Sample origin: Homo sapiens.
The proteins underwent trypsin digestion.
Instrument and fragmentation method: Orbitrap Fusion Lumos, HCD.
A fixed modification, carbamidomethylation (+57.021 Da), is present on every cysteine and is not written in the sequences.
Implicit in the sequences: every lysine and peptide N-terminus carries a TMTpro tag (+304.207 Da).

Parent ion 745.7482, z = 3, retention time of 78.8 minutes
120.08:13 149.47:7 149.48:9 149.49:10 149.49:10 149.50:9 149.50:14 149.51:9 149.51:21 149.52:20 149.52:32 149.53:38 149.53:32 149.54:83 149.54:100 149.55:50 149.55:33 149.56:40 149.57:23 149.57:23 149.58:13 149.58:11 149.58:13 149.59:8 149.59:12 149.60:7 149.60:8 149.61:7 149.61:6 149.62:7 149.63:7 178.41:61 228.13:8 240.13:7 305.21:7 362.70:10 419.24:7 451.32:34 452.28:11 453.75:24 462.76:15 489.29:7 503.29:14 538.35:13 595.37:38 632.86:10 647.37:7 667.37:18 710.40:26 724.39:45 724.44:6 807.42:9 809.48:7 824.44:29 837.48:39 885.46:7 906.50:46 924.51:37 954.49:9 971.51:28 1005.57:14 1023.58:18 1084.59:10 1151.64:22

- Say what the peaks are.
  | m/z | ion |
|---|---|
| 120.08 | immonium F |
| 305.21 | whole tag |
| 451.32 | y(1) |
| 452.28 | b(1) |
| 538.35 | y(2) |
| 595.37 | y(3) |
| 667.37 | b(3) |
| 710.40 | y(4) |
| 724.39 | b(4) |
| 807.42 | y(5)-NH3 |
| 809.48 | a(5) |
| 824.44 | y(5) |
| 837.48 | b(5) |
| 906.50 | b(6)-H2O |
| 924.51 | b(6) |
| 954.49 | y(6)-NH3 |
| 971.51 | y(6) |
| 1005.57 | b(7)-H2O |
| 1023.58 | b(7) |
| 1084.59 | y(7) |
| 1151.64 | b(8) |

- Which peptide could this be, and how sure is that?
  FSQGLSVQLFNDGSK (0.99)

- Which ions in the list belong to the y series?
  y1, y2, y3, y4, y5, y6 and y7.

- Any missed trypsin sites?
  It has none.

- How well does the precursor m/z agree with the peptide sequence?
  Calculation gives m/z 745.7470, hence an error of +1.6 ppm.

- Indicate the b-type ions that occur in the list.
  b1, b3, b4, b5, b6, b7 and b8.